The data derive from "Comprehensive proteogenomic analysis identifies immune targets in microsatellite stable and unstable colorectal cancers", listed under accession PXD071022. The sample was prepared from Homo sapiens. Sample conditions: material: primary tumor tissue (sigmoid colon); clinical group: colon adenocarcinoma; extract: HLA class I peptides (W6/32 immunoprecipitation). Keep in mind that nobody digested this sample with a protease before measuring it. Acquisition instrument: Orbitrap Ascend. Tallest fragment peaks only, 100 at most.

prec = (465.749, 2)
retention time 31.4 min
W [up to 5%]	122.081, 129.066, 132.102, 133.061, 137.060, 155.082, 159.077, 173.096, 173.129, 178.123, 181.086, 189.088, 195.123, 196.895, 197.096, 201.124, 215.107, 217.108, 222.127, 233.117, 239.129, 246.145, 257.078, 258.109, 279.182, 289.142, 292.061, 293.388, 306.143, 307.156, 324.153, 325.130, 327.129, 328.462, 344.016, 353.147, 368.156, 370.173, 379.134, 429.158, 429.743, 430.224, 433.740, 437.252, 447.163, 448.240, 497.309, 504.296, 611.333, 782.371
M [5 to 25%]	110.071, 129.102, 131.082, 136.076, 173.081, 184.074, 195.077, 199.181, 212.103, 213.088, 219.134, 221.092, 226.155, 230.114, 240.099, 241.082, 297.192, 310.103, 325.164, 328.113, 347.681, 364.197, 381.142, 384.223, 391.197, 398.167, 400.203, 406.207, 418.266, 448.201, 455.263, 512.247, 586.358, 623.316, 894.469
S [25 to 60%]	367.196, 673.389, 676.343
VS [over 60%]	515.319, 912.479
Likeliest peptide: QESAPKASL
Conf.: very strong, 99%
Modified residues: none; Elemental formula: C39H67N11O15; Monoisotopic mass: 929.4818 Da; Matched intensity: 35%; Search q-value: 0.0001; Neutral mass: 929.483 Da; Stretches of unproven order: Q1-E2, K6-A7
Labelled peaks:
515.319	y5
673.389	y7
219.134	y2
398.167	b4-H2O
297.192	internal APK
328.113	b3-NH3
384.223	internal SAPK
241.082	b2-NH3
240.099	b2-H2O
586.358	y6
347.681	b7-H2O^2
400.203	b8^2
230.114	a2
391.197	b8-H2O^2
418.266	y4
623.316	b6-H2O
497.309	y5-H2O
327.129	b3-H2O
132.102	y1
258.109	b2
782.371	b8-NH3
201.124	y2-H2O